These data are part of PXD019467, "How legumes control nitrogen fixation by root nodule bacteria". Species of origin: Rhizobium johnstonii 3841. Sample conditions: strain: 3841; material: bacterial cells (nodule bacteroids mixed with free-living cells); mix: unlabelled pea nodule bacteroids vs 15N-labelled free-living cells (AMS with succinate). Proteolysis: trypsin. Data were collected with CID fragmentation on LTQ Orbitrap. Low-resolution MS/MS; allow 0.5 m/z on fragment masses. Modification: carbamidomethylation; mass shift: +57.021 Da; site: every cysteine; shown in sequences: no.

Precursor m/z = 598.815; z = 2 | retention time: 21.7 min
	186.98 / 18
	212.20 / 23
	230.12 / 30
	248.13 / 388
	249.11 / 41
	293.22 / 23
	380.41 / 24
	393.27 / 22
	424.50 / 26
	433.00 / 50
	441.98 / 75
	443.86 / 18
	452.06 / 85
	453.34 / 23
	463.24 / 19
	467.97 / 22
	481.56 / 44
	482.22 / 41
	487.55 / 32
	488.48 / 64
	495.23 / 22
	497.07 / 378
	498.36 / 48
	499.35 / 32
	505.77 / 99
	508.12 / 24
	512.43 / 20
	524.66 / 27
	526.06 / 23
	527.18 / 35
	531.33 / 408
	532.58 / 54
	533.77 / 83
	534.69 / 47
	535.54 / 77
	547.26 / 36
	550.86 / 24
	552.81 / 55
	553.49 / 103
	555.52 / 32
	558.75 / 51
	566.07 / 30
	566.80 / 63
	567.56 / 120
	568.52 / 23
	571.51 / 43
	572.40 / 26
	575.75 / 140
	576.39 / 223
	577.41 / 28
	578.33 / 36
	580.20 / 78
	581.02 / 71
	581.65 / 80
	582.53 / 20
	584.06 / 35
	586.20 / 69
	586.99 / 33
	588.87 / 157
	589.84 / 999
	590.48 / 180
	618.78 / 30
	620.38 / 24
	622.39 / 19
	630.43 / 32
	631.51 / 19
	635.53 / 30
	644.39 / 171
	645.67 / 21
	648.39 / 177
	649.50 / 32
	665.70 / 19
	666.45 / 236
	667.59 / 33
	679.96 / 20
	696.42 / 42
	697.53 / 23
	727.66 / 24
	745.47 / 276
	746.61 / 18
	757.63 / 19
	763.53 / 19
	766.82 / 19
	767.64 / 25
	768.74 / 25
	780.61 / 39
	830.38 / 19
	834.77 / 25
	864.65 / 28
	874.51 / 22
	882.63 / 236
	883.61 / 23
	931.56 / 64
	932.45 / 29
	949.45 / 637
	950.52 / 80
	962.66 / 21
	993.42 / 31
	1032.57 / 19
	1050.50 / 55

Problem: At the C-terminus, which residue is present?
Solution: Lysine (K).

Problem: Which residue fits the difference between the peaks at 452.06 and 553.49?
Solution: Here the gap is 101.43, a match for threonine (T) with its residue mass of 101.05.

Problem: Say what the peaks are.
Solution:
- y2 +TK, 248.13
- y5 +PAD, 531.33
- y6 +L, 644.39
- y7 +T, 745.47
- y8 +H, 882.63
- y9 2+ +Q, 505.77
- b4, 452.06
- b5 +T, 553.49
- b6 +L, 666.45
- b7 +P, 763.53
- b9 +AD, 949.45
- b10 +T, 1050.50
- y9-H2O 2+, 497.07
- b6-H2O, 648.39
- b9-H2O, 931.56
- b10-H2O, 1032.57
- p-H2O 2+, 589.84
- b6 isotope, 667.59
- y7 isotope, 746.61
- y8 isotope, 883.61
- b9 isotope, 950.52

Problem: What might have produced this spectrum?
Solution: SVQHTLPADTK
Est. probability: 99%

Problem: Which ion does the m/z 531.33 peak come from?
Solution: Assignment for m/z 531.33: y5, i.e. the last 5 residues (PADTK), charge 1+.

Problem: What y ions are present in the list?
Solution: y2, y5, y6, y7, y8 and y9.

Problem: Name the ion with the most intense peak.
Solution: Identity of m/z 589.84: p-H2O 2+ - the whole peptide after loss of water.

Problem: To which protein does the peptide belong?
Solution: Bifunctional protein FolD (folD, Q1MLB6), residues 64 to 74.